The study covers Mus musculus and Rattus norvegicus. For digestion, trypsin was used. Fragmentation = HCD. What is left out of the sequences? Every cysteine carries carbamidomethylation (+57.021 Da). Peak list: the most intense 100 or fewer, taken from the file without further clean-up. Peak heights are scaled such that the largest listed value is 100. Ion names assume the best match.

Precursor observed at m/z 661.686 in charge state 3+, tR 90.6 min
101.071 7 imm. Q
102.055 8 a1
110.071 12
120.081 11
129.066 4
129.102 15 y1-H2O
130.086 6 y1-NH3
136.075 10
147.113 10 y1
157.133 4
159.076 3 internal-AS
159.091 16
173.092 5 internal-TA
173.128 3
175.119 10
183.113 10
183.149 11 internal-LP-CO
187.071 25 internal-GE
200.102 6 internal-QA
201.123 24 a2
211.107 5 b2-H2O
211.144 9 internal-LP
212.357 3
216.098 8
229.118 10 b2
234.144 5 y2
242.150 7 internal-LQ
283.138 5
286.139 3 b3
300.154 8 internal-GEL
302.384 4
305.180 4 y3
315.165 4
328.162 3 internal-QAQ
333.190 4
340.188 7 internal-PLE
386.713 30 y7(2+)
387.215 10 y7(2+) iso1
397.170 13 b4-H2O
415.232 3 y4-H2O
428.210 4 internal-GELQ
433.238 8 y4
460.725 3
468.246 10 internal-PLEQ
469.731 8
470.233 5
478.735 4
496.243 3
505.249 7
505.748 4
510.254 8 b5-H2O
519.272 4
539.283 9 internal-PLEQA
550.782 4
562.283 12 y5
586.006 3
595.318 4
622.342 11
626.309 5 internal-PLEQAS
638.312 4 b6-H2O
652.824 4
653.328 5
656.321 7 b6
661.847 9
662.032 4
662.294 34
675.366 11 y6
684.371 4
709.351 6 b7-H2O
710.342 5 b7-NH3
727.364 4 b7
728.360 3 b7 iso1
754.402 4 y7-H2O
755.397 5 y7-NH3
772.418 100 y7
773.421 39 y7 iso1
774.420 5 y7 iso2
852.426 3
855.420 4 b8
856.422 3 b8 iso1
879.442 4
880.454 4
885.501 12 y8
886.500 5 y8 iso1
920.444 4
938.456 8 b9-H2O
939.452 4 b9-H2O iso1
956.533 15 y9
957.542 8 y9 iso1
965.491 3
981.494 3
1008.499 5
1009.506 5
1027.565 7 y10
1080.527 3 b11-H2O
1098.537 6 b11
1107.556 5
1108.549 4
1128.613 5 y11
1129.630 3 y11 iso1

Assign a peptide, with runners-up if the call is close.
EVGELQAQTAALPLEQASK
Probability correct: 0.99

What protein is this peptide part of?
Spectrin beta chain (Sptbn4, Q8VIE5, Mus musculus), residues 1461 to 1479; number of other genes with the same peptide: 2.

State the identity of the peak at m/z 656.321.
The ion observed at m/z 656.321 is b6. It represents the first 6 residues (EVGELQ), charge 1+.